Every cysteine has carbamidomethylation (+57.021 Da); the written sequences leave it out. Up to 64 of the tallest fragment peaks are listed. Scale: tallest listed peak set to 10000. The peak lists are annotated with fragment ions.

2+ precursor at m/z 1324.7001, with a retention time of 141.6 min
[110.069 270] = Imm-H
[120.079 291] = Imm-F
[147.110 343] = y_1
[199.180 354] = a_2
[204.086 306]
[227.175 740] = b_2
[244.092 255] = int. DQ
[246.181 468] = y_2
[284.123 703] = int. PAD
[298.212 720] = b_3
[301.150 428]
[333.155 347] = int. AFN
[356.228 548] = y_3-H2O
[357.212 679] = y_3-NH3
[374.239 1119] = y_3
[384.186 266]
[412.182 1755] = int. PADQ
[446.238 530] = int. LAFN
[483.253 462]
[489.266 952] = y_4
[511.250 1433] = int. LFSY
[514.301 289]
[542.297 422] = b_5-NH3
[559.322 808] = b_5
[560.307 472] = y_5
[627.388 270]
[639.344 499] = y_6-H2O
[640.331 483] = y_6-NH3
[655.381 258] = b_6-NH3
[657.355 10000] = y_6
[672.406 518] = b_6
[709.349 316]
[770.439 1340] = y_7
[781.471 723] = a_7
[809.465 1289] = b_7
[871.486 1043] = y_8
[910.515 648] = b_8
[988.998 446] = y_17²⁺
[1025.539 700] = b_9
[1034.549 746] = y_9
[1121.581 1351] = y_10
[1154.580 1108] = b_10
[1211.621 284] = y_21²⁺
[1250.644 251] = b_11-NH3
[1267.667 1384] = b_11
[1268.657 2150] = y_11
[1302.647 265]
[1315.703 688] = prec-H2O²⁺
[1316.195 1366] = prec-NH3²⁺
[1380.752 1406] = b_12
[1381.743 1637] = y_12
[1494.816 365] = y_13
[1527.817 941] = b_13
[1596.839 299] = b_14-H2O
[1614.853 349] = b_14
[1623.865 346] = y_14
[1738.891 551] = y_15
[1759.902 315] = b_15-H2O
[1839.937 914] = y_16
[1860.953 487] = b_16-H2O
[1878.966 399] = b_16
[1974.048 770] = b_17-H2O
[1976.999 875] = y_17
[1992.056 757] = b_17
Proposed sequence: ILAFNLHTDELLFSYTLPADQVK
Confidence: 99%
Also possible: none
Chemical formula: C124H190N28O36; Mass error: -1.6 ppm; Bonds covered: 20 of 22; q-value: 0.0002; Observed mass: 2647.386 Da; Order not shown by the fragments: F4-N5

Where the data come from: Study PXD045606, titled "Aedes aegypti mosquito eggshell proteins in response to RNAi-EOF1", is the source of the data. Taxon: Aedes aegypti aegypti. Sample conditions: material: eggshell from mature ovarian follicles; extract: 6 M guanidine hydrochloride extraction, gel band; time: 4 days after blood meal. The enzyme used for digestion was trypsin. Recorded on Q Exactive Plus.